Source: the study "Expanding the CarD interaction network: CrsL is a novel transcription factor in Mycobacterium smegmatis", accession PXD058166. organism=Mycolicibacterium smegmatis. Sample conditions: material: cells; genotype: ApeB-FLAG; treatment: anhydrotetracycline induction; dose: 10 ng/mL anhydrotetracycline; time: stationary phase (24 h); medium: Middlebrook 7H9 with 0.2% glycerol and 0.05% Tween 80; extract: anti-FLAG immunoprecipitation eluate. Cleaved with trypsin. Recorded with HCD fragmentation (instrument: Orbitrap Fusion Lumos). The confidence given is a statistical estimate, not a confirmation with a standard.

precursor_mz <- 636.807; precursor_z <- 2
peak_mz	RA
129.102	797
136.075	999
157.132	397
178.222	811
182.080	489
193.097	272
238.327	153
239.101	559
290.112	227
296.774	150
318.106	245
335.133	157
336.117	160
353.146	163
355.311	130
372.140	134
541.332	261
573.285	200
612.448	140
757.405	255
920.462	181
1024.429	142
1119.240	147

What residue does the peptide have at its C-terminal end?
Residue: tyrosine (Y).

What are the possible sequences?
ALKIDSEYNGY
Confidence: 99%
Other possibilities: nothing close

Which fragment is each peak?
Y immonium = 136.075; y_2 = 239.101; y_1 = 182.080; a_2 = 157.132; b_5 = 541.332; b_7 = 757.405; b_8 = 920.462; y_3 = 353.146; y_3-NH3 = 336.117; y_3-H2O = 335.133

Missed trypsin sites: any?
The sequence shows 1: after K3.

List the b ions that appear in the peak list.
b5, b7 and b8.

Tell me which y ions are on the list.
y1, y2 and y3.